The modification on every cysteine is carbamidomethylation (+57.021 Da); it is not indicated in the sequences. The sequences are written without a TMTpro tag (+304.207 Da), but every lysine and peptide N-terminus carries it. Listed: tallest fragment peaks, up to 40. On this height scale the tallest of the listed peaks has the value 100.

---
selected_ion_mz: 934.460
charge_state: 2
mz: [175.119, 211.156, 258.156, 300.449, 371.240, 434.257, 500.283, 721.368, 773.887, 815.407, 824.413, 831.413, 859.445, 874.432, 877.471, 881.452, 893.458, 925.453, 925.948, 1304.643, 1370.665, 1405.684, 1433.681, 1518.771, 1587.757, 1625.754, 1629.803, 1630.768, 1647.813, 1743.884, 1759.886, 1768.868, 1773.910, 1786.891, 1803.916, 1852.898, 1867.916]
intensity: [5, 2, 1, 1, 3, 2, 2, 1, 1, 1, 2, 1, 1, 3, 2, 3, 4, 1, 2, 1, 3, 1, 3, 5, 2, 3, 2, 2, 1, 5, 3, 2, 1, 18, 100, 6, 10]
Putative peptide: ETGERPSNEEIM(ox)R
Conf.: 0.90
Lower-ranked matches: -
Mods: oxidation on M12; Chemical formula: C69[13C]7H127N21[15N]2O29S; Share of listed intensity explained: 20%; Bonds covered: 7 of 12; Observed mass: 1866.905 Da; Residues the ladder does not order: T2-E4, P6-E9
Ion assignments: 175.119 -> y1; 258.156 -> y2-64; 371.240 -> y3-64; 434.257 -> b1; 500.283 -> y4-64; 721.368 -> b4; 773.887 -> b11^2; 877.471 -> b5; 925.453 -> p-18^2; 925.948 -> p-17^2; 1304.643 -> b9; 1370.665 -> y12-64; 1405.684 -> a10; 1433.681 -> b10; 1629.803 -> b12-64; 1867.916 -> p

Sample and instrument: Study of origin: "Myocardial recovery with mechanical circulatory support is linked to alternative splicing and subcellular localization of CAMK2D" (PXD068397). Organism of origin: Homo sapiens. Peptides were produced with trypsin as the protease. MS instrument: Q Exactive HF-X. Processing: isotope clusters collapsed and converted to charge 1; other peaks left as measured.